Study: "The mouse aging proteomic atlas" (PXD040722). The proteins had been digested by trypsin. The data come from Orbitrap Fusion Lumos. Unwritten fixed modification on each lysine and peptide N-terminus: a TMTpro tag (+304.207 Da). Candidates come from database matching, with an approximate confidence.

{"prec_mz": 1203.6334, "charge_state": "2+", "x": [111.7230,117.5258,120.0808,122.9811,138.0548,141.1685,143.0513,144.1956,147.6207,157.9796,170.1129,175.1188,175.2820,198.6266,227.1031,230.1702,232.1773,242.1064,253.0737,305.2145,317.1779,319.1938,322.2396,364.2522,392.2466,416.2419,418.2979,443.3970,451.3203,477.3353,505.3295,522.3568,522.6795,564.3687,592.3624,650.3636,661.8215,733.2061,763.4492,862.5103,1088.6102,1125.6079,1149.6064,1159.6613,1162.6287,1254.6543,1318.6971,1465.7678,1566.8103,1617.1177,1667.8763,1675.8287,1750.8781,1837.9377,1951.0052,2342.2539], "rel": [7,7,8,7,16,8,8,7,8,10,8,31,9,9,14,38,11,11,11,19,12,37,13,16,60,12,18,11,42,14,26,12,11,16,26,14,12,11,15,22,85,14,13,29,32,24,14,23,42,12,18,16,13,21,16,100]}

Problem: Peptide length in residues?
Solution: 18 residues long.

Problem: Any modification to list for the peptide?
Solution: Yes, the peptide carries oxidation on M4.

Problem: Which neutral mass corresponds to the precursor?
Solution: Evaluating 2 × (m/z − 1.00728) gives 2405.252 Da.

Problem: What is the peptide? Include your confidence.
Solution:
- SISM[Oxidation]TTFTEPEVLFLQSR [99%]

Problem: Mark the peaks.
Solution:
  175.12 y1
  650.36 y5
  763.45 y6
  862.51 y7
  1088.61 y9
  1318.70 y11
  1465.77 y12
  1566.81 y13
  1667.88 y14
  392.25 b1
  505.33 b2
  592.36 b3
  1837.94 y16-CH4SO
  1951.01 y17-CH4SO
  1125.61 b8-CH4SO
  1254.65 b9-CH4SO
  364.25 a1
  477.34 a2
  564.37 a3
  120.08 imm. F
  305.21 tag ion

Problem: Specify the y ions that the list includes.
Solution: y1, y5, y6, y7, y9, y11, y12, y13 and y14.

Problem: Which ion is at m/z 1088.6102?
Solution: The ion y9 accounts for m/z 1088.6102: the last 9 residues (PEVLFLQSR), charge 1+.

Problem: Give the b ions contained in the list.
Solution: b1, b2 and b3.